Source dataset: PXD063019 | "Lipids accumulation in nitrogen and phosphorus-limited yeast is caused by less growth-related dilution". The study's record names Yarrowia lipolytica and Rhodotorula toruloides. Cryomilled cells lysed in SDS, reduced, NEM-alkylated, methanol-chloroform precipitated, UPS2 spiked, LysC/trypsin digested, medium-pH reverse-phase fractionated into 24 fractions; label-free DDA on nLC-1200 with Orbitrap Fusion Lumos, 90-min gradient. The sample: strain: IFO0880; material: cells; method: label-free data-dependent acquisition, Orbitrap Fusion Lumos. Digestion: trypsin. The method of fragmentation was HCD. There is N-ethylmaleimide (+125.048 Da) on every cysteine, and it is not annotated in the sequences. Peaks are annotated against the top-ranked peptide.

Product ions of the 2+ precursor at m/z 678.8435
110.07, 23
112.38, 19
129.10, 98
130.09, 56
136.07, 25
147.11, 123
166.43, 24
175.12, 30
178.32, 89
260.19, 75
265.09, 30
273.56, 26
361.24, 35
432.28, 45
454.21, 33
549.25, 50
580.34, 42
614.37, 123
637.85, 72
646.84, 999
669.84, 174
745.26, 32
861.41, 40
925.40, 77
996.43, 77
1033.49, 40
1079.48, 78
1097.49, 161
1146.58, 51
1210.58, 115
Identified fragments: 646.84 parent-64(2+), 669.84 parent-18(2+), 1097.49 b9, 147.11 y1, 1210.58 b10, 129.10 y1-18, 1079.48 b9-18, 996.43 b8, 925.40 b7, 260.19 y2, 130.09 y1-17, 1146.58 b10-64, 549.25 b9(2+), 432.28 y4, 1033.49 b9-64, 861.41 b7-64, 361.24 y3, 454.21 b7-18(2+), 136.07 immonium Y
Top hit: REM(+15.99)YLSEATLK, high
Modifications: oxidation on M3
Chemical formula: C58H97N15O20S
Theoretical neutral mass: 1355.6755 Da
Mass error: -2.3 ppm
Matched intensity: 82%
Backbone bonds with an ion: 4 of 10
Taxon: Rhodotorula toruloides
Precursor neutral mass: 1355.672 Da